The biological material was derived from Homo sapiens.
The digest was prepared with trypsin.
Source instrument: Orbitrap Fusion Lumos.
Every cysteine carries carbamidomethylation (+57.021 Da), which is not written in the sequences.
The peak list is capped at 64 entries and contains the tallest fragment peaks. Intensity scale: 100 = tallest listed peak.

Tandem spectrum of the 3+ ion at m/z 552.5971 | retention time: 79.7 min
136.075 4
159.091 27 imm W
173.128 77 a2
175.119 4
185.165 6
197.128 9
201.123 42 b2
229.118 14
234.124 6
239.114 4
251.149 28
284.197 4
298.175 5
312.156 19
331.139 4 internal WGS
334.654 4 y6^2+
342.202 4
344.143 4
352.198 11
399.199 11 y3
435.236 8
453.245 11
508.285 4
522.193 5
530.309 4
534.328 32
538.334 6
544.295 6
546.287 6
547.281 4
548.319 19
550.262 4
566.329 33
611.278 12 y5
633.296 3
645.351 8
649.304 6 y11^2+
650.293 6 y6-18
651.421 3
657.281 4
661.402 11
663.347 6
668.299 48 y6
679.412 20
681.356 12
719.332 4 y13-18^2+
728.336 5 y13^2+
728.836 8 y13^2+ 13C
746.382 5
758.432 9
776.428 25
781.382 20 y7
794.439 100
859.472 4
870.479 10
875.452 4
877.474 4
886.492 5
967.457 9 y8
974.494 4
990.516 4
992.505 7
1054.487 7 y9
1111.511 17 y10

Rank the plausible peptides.
SLGTWGSWIGPDHDK
Assignment confidence: 0.99
Close rivals: nothing close

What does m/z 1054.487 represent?
mz=1054.487; ion=y9; description=the last 9 residues (SWIGPDHDK), charge 1+